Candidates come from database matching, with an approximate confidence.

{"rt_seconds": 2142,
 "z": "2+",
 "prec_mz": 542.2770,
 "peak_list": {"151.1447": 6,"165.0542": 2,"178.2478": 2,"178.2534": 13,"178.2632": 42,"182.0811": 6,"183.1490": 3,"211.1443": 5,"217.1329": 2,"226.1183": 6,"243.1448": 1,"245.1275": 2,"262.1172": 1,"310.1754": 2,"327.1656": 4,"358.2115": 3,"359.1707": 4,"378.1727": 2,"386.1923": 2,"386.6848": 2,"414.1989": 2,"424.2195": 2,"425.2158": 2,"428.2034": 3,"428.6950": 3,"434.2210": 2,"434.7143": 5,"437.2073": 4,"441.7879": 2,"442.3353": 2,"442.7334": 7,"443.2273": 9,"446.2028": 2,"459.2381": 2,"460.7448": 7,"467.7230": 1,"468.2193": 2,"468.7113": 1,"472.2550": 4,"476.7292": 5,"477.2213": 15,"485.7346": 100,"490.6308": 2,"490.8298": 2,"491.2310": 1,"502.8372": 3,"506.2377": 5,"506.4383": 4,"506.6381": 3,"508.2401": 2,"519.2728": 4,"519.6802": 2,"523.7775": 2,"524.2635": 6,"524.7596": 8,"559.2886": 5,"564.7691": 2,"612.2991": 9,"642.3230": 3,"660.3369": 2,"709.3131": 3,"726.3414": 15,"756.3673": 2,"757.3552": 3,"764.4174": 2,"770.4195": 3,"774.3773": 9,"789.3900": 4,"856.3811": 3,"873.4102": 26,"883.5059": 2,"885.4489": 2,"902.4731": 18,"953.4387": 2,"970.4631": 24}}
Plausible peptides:
#1 IPFNSTNKY: almost certain, 99%
Monoisotopic mass: 1082.5397 Da
Mass error: -0.2 ppm
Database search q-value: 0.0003
Neutral mass: 1082.539 Da
What each peak is: y_1+ at 182.08, y_2+ at 310.18, y_3+ at 424.22, y_5+ at 612.30, y_6+ at 726.34, y_7+ at 873.41, y_7++ at 437.21, y_8+ at 970.46, y_8++ at 485.73, b_2+ at 211.14, b_3+ at 358.21, b_4+ at 472.26, b_5+ at 559.29, b_6+ at 660.34, b_7+ at 774.38, b_8+ at 902.47, y_4-NH3+ at 508.24, y_6-NH3+ at 709.31, y_7-NH3+ at 856.38, y_7-H2O++ at 428.20, y_7-NH3++ at 428.70, y_8-NH3+ at 953.44, y_8-H2O++ at 476.73, y_8-NH3++ at 477.22, b_6-H2O+ at 642.32, b_7-H2O+ at 756.37, b_7-NH3+ at 757.36, b_8-NH3+ at 885.45, b_8-H2O++ at 442.73, b_8-NH3++ at 443.23, a_2+ at 183.15, internal PF-CO at 217.13, internal NK at 243.14, internal PF at 245.13, internal FN at 262.12, internal PFN at 359.17, internal PFNS at 446.20

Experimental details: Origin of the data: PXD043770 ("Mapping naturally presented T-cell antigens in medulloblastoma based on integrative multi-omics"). The analysed material came from Homo sapiens. Conditions of this sample: material: brain tumor tissue; clinical group: medulloblastoma; extract: HLA class I immunoprecipitation (W6/32). The samples were not digested with a protease. Peptides were fragmented with CID and the spectra were recorded on Orbitrap Fusion Lumos.